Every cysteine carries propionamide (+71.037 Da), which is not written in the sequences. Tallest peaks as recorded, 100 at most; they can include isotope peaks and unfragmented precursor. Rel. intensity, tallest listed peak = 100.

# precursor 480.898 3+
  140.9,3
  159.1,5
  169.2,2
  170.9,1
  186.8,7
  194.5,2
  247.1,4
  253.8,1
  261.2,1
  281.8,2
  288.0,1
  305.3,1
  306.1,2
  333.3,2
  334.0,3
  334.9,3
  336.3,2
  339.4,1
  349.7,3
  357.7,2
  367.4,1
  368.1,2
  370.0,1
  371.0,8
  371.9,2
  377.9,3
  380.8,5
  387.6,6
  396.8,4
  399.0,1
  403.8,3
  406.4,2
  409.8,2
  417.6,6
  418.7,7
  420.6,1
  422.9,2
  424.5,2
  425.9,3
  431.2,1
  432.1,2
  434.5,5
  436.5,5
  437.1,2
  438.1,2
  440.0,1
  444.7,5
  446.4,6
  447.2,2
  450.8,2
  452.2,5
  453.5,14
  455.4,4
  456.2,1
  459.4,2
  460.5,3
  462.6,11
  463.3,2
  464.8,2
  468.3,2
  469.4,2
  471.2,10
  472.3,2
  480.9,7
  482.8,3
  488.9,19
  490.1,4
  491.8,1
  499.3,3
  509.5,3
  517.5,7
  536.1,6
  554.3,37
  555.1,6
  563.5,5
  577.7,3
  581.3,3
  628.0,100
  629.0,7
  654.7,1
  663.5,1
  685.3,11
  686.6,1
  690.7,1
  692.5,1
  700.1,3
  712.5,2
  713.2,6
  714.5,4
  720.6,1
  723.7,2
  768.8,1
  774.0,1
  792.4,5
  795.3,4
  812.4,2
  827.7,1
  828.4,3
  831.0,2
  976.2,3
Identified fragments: y2 333.3, y6 792.4, y6^2 396.8, y7^2 453.5, y8^2 488.9, y9^2 554.3, y10^2 628.0, y11^2 685.3, b3 334.0, b5 536.1
Candidate sequences:
* ADFMALDDTKWK 0.99
Modified residues: none; Calculated mass: 1439.6755 Da; Bonds covered: 7 of 11; Species: Desulfovibrio falkowii; Precursor neutral mass: 1439.672 Da

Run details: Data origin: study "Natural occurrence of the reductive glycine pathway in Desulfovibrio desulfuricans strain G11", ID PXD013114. Sample source (organism): Desulfovibrio falkowii. Tests whether Desulfovibrio desulfuricans strain G11 fixes CO2 through the reductive glycine pathway. Label-free proteomes of cells grown autotrophically (H2/CO2/sulphate) were compared with cells grown heterotrophically with added acetate (acetate/H2/CO2/sulphate), in biological replicates; only two heterotrophic runs are in this set. Conditions of this sample: strain: G11 (DSM 7057); material: cells; medium: heterotrophic (acetate/H2/CO2/sulphate); time: late exponential phase. Proteins were cut into peptides with trypsin. Instrument: LTQ Orbitrap (fragmentation by CID). The fragment scans are low resolution (about ±0.5 m/z).